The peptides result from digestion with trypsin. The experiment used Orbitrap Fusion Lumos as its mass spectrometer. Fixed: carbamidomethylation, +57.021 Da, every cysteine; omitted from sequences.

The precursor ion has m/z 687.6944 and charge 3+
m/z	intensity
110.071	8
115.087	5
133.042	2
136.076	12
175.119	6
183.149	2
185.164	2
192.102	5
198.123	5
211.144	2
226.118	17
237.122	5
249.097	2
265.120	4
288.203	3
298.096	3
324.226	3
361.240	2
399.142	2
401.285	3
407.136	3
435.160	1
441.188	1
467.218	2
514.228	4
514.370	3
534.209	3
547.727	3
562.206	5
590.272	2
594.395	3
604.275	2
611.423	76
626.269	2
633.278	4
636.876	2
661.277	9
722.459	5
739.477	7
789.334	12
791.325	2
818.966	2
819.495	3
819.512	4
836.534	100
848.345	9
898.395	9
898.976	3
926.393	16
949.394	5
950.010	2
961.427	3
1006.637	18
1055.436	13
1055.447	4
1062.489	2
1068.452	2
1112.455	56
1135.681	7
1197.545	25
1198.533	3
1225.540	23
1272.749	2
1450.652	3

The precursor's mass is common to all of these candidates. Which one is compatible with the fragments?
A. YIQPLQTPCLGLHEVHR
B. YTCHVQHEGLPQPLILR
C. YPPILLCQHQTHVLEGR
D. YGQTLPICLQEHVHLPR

It's B: YTCHVQHEGLPQPLILR.

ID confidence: 0.99
Fragment annotation: y7 836.53, y5 611.42, b9 1112.46, a10 1197.55, b10 1225.54, y9 1006.64, int. PQ 226.12, b7 926.39, b8 1055.44, imm Y 136.08, b6 789.33, a7 898.40, b5 661.28, imm H 110.07, y6 739.48, y10 1135.68, y1 175.12, a2 237.12, b4 562.21, y6-NH3 722.46, int. PQ-CO 198.12, b2 265.12, a5 633.28, y7-NH3 819.51, y5-NH3 594.40, y15 2+ 898.98, b9-H2O 2+ 547.73, b3-H2O 407.14, b12 1450.65, int. PLI 324.23, y2 288.20, y4 514.37, a4 534.21, int. CH 298.10, y3 401.29, imm C(cam) 133.04, int. LP 211.14, y11 1272.75, y11 2+ 636.88, int. LP-CO 183.15, y14 2+ 818.97, int. TCH 399.14